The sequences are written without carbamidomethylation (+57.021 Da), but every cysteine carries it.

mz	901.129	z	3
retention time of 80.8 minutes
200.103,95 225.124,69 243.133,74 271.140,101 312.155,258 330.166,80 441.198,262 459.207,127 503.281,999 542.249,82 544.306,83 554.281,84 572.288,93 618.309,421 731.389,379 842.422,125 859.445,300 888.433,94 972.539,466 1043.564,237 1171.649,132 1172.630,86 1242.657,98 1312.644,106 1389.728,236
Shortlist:
  ESLEIGDLGGAAQAFAQALQIDPTSAK [good]
Molecular formula: C117H189N31O42; Calculated mass: 2700.3606 Da; Intensity explained: 93%; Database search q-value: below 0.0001; Protein: Thioredoxin (CCNA_00109, A0A0H3C5Z7); Location: 139-165; Residues whose order the peaks leave open: E1-L3, G6-A14, P23-K27
Interpreted peaks: 200.103 = int. AQ, 225.124 = int. LE-H2O, 243.133 = int. LE, 271.140 = int. AAQ, 312.155 = b(3)-H2O, 330.166 = b(3), 441.198 = b(4)-H2O, 459.207 = b(4), 503.281 = y(5), 554.281 = b(5)-H2O, 572.288 = b(5), 618.309 = y(6), 731.389 = y(7), 842.422 = y(8)-NH3, 859.445 = y(8), 972.539 = y(9), 1043.564 = y(10), 1171.649 = y(11), 1242.657 = y(12), 1312.644 = b(14), 1389.728 = y(13)

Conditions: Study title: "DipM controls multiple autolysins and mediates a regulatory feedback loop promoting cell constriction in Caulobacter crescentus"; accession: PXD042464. Taxon: Caulobacter vibrioides. Sample conditions: strain: NA1000 derivative; material: cells; extract: anti-FLAG co-immunoprecipitation after formaldehyde crosslinking. Digest: trypsin. Setup: Q Exactive Plus, HCD.